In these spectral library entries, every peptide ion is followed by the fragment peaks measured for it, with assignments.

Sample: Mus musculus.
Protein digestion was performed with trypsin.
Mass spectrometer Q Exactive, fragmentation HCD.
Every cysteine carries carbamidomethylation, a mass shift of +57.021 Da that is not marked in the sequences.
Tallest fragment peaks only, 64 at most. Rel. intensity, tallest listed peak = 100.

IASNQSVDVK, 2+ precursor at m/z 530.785
(84.0451, 2) "imm Q-NH3"
(84.0815, 11) "imm K-NH3"
(86.0971, 100) "imm L/I"
(87.0559, 4) "imm N"
(89.0717, 1)
(101.0711, 6) "imm Q"
(104.0534, 1)
(110.0721, 7)
(117.1030, 4)
(120.0810, 14)
(129.1026, 15) "y1-H2O"
(130.0862, 7) "y1-NH3"
(131.0815, 2) "internal AS-CO"
(147.1130, 14) "y1"
(155.0812, 1)
(157.1338, 38) "a2"
(159.0767, 2) "internal AS"
(165.1020, 4)
(173.1283, 2)
(175.1191, 5)
(185.0559, 2)
(185.1286, 29) "b2"
(187.1076, 1) "internal SV"
(202.0821, 2) "internal SN"
(204.1342, 1)
(211.1078, 2)
(228.1338, 4)
(228.1714, 1) "y2-H2O"
(231.0616, 3)
(243.1096, 2) "internal NQ"
(246.1813, 23) "y2"
(259.1089, 2)
(272.1679, 5)
(276.1351, 2)
(307.1432, 2)
(313.1143, 1)
(315.1685, 1) "internal QSV"
(333.1763, 1)
(361.2075, 9) "y3"
(417.1704, 1) "internal SNQS"
(429.7242, 1) "y8-H2O++"
(444.2047, 1)
(460.2763, 2) "y4"
(465.2383, 2) "y9-H2O++"
(465.7332, 2) "y9-NH3++"
(472.2246, 2)
(487.2524, 2)
(498.2658, 5)
(547.3095, 10) "y5"
(631.2697, 1)
(658.3389, 4) "y6-NH3"
(675.3649, 5) "y6"
(728.3990, 2)
(729.3724, 5)
(784.3889, 9)
(789.4106, 5) "y7"
(833.3796, 4)
(834.3988, 1)
(858.4308, 1) "y8-H2O"
(859.4293, 3)
(876.4438, 26) "y8"
(929.4793, 2)
(930.4486, 4) "y9-NH3"
(947.4795, 14) "y9"
Probability: 0.99

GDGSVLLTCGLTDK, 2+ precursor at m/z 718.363
(110.0719, 14)
(120.0814, 24)
(127.0507, 7)
(129.0666, 10)
(129.1025, 19) "y1-H2O"
(130.0869, 5) "y1-NH3"
(133.0436, 6) "imm C(cam)"
(136.0763, 6)
(145.0613, 5) "a2"
(147.1131, 24) "y1"
(173.0567, 20) "b2"
(185.1654, 11) "internal VL-CO"
(187.1083, 45) "internal SV"
(209.0923, 15)
(213.1603, 6) "internal VL"
(215.1035, 18)
(226.1185, 20)
(230.0778, 11) "b3"
(240.0981, 7)
(244.1293, 6) "y2-H2O"
(246.1820, 10)
(258.1087, 10)
(262.1415, 6) "y2"
(271.1046, 7)
(272.0888, 6)
(281.0883, 19)
(286.1416, 11)
(299.0990, 30) "b4-H2O"
(317.1108, 12) "b4"
(322.1879, 6)
(325.1882, 7)
(331.1426, 6) "internal CGL"
(353.1452, 6)
(353.1827, 12)
(363.1886, 22) "y3"
(369.1770, 7)
(370.1735, 20)
(380.1569, 7)
(388.1835, 11)
(398.1684, 30) "b5-H2O"
(413.2148, 5)
(432.1921, 6) "internal LTCG"
(466.2332, 5)
(469.2792, 5)
(483.2581, 12)
(511.2520, 15) "b6-H2O"
(529.2627, 5) "b6"
(533.2964, 18) "y5"
(693.3271, 37) "y6"
(776.3703, 5) "y7-H2O"
(791.8749, 7)
(794.3729, 94) "y7"
(841.4119, 12)
(853.4172, 5)
(889.4423, 5) "y8-H2O"
(890.9449, 7)
(907.4547, 100) "y8"
(1002.5287, 10) "y9-H2O"
(1020.5433, 96) "y9"
(1119.6210, 24) "y10"
(1120.6053, 11)
(1130.5393, 25)
(1189.5393, 28)
(1190.5245, 6)
Probability: 0.99

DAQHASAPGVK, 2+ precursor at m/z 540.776
(84.0448, 20) "imm Q-NH3"
(84.0813, 45) "imm K-NH3"
(86.0968, 12)
(92.3313, 29)
(101.0714, 88) "imm Q"
(110.0716, 100) "imm H"
(129.1021, 78) "y1-H2O"
(130.0865, 44) "y1-NH3"
(147.1128, 83) "y1"
(154.5849, 12)
(159.0765, 53) "a2"
(165.9322, 10)
(187.0719, 22) "b2"
(190.1266, 11)
(211.4797, 11)
(315.1283, 14) "b3"
(367.1741, 13) "internal HASA"
(383.7139, 25) "y8++"
(400.2552, 62) "y4"
(424.1948, 15) "a4"
(438.7412, 14) "y9-H2O++"
(439.2313, 54) "y9-NH3++"
(452.1904, 14) "b4"
(455.7697, 13)
(523.2252, 14) "b5"
(532.2704, 16)
(558.3270, 46) "y6"
(629.3607, 67) "y7"
(663.2805, 19) "b7-H2O"
(681.2864, 15) "b7"
(766.4201, 54) "y8"
(767.4081, 16)
(835.3586, 12) "b9"
(873.5868, 12)
(1050.7448, 13)
Probability: 0.99